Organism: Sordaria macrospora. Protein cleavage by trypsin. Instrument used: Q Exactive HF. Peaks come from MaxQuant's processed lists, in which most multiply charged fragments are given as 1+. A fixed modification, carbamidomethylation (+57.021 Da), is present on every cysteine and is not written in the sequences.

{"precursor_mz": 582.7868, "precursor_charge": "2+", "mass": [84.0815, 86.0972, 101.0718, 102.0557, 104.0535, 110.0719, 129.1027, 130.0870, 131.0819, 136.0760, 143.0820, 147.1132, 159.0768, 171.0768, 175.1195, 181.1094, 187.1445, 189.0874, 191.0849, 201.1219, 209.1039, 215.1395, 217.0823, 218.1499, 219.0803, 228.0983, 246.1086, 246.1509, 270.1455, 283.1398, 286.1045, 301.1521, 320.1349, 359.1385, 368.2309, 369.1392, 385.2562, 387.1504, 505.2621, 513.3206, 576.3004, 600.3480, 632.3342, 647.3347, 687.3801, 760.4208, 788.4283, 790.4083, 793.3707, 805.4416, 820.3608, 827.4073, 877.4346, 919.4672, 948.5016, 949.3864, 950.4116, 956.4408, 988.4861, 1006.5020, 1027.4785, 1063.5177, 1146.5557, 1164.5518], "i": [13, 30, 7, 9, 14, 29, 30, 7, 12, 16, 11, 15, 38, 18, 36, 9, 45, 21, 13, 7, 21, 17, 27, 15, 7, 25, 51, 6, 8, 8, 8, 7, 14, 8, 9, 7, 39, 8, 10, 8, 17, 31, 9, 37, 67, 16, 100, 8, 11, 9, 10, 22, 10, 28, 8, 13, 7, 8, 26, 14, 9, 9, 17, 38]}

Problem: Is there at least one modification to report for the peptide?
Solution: None.

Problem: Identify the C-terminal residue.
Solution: Arginine [R].

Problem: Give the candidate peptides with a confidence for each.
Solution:
  TGSMTSSQPLR | 99%

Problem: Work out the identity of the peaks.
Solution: immonium L/I = 86.0972, immonium Q = 101.0718, immonium M = 104.0535, a(2) = 131.0819, b(2) = 159.0768, internal TS-18 = 171.0768, y(1) = 175.1195, internal TS = 189.0874, internal SM-28 = 191.0849, internal SM = 219.0803, b(3)-18 = 228.0983, b(3) = 246.1086, b(4)-18 = 359.1385, y(3)-17 = 368.2309, y(3) = 385.2562, y(4) = 513.3206, y(5) = 600.3480, y(6) = 687.3801, y(7) = 788.4283, y(8) = 919.4672, y(9)-18 = 988.4861, y(9) = 1006.5020, y(10) = 1063.5177